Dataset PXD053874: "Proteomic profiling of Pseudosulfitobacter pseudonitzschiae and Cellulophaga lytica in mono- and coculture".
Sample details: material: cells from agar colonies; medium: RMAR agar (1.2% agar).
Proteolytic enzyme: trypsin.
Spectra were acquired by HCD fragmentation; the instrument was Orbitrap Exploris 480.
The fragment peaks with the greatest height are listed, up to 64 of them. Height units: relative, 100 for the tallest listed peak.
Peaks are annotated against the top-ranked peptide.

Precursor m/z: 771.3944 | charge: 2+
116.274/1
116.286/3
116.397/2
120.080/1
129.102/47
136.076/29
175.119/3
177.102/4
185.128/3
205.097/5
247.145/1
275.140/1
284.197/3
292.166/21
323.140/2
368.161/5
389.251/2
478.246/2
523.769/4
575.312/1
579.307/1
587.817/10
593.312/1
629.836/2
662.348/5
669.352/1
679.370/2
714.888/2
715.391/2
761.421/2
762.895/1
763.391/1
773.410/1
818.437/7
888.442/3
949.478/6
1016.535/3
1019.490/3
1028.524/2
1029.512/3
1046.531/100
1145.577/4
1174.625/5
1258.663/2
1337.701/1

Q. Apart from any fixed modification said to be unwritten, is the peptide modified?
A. The answer is no.

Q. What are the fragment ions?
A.
175.12: y1
389.25: y3
575.31: y5
662.35: y6
761.42: y7
818.44: y8
949.48: y9
1046.53: y10
523.77: y10^2
1174.63: y11
587.82: y11^2
1337.70: y12
669.35: y12^2
205.10: b2
368.16: b3
593.31: b5
1028.52: y10-H2O
1029.51: y10-NH3
579.31: y11-NH3^2
478.25: b4-H2O
177.10: a2
292.17: int. YK
120.08: immonium F
136.08: immonium Y

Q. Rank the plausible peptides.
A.
1. GFYKPMGVSGETLR (0.99)
Probable second peptide in the scan: IAVIEKDNIELER (2+), giving b2 185.13, b3 284.20, y6 773.41, y7 888.44, y8 1016.54, y9 1145.58, y10 1258.66